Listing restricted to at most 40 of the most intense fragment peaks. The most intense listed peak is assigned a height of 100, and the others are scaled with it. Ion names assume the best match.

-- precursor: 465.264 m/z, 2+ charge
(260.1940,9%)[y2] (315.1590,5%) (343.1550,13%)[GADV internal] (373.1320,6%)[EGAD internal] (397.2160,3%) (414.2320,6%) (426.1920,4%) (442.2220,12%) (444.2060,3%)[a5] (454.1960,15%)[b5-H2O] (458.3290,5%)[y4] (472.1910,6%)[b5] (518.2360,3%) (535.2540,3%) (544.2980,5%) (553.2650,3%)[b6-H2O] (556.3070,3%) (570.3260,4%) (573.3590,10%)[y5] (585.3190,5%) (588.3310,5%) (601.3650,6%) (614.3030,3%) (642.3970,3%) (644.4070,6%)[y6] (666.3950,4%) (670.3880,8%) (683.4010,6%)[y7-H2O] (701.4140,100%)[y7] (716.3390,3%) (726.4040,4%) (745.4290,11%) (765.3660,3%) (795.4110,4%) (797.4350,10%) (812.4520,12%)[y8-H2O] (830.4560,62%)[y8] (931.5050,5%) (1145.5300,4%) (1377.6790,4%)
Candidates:
* VEGADVVKL 0.99
PTMs: none | Molecular formula: C41H72N10O14 | Bond coverage: 6 of 8 | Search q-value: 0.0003 | Source protein: Hexokinase-1 (HK1, P19367) | Precursor neutral mass: 928.513 Da

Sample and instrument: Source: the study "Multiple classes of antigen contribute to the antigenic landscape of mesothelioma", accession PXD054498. Species of origin: Homo sapiens. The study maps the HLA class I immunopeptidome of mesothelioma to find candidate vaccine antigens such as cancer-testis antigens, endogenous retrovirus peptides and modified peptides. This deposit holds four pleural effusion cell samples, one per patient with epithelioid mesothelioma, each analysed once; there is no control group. Recorded for this sample: material: pleural effusion cells; clinical group: epithelioid malignant pleural mesothelioma; extract: HLA class I peptides (W6/32 immunoprecipitation). No enzymatic digestion preceded the measurement of these peptides. Measurements were performed with Bruker Daltonics timsTOF series as the instrument.